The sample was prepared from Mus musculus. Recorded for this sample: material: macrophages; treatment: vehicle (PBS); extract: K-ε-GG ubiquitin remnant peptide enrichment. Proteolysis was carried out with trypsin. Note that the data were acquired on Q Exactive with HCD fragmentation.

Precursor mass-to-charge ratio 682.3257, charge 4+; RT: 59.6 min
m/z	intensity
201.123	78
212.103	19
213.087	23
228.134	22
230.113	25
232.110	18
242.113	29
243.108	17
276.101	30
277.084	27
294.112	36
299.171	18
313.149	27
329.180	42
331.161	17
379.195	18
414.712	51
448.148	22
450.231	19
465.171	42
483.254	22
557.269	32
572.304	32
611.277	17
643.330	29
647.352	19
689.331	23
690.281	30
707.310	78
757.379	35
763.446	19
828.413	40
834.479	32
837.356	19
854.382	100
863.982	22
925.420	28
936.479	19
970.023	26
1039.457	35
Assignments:
y2 294.112
y4 465.171
y5 707.310
y6 854.382
y7 925.420
y8 1039.457
b2 201.123
b3 329.180
b6 572.304
b7 643.330
b8 757.379
b9 828.413
y2-CH4SO 230.113
y2-H2O 276.101
y2-NH3 277.084
y4-NH3 448.148
y5-NH3 690.281
y6-NH3 837.356
y10-NH3++ 611.277
b5-H2O 483.254
int(VQ) 228.134
int(QN) 243.108
int(AAST) 331.161
Assignment: TVQTAAANAASTAATSAAQNAFK(gg)GNQM(ox)
Assignment confidence: probable, 90%
Mods: a diglycine remnant of ubiquitin on K23 and oxidation on M27 | Formula: C110H180N36O43S | Mass error: +0.4 ppm | Explained intensity: 67% | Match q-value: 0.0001 | Taxon: Mus musculus | Neutral mass: 2725.274 Da | Order not fixed by the main ion series: T1-V2, T4-A6, A10-Q19, G24-N25, Q26-M27